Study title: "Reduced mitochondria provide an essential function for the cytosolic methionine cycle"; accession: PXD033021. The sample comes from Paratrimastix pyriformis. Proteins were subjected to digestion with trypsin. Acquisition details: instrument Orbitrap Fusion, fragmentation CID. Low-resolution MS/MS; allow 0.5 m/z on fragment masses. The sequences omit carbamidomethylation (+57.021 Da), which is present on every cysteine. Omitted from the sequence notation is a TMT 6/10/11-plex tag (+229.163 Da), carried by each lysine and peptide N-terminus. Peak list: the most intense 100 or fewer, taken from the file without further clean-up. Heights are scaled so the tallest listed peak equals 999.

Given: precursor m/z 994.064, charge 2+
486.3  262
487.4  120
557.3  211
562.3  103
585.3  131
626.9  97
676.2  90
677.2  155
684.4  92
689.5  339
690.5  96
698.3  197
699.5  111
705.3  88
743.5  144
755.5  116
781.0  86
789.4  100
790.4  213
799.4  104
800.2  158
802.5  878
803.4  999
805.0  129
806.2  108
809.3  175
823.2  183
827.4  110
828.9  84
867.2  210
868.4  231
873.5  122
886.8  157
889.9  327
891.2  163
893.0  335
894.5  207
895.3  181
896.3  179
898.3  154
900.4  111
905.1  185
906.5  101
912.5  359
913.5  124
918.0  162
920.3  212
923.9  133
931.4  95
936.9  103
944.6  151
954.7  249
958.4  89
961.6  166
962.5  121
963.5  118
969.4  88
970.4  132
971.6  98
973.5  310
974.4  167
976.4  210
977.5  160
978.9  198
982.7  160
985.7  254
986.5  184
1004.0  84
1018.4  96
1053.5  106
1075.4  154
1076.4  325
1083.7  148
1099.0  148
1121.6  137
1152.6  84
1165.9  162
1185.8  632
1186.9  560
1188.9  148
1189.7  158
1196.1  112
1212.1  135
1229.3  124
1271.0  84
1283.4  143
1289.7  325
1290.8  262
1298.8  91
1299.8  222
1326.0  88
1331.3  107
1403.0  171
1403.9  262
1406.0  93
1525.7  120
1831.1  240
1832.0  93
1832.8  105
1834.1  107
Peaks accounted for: 689.5 (y6+), 802.5 (y7+ +L), 1075.4 (y10+ +SAD), 1188.9 (y11+ +I), 1289.7 (y12+ +T), 486.3 (b3+ +GAQ), 585.3 (b4+ +V), 698.3 (b5+ +L), 799.4 (b6+ +T), 912.5 (b7+ +I), 1185.8 (b10+ +SAD), 1298.8 (b11+ +L), 894.5 (b7-H2O+), 557.3 (a4+), 690.5 (y6+ isotope), 699.5 (b5+ isotope), 913.5 (b7+ isotope), 1186.9 (b10+ isotope), 1290.8 (y12+ isotope)
First choice: GAQVLTISADLPFAQAR [probable, 90%]
Matched intensity: 29% | Bond coverage: 7 of 16 | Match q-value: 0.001 | From protein: Thiol peroxidase (PAPYR_3549, A0ABQ8UNY7) | Location: 78-94 | Taxon: Paratrimastix pyriformis | Measured neutral mass: 1986.113 Da | Residues whose order the peaks leave open: G1-Q3, S8-D10, P12-R17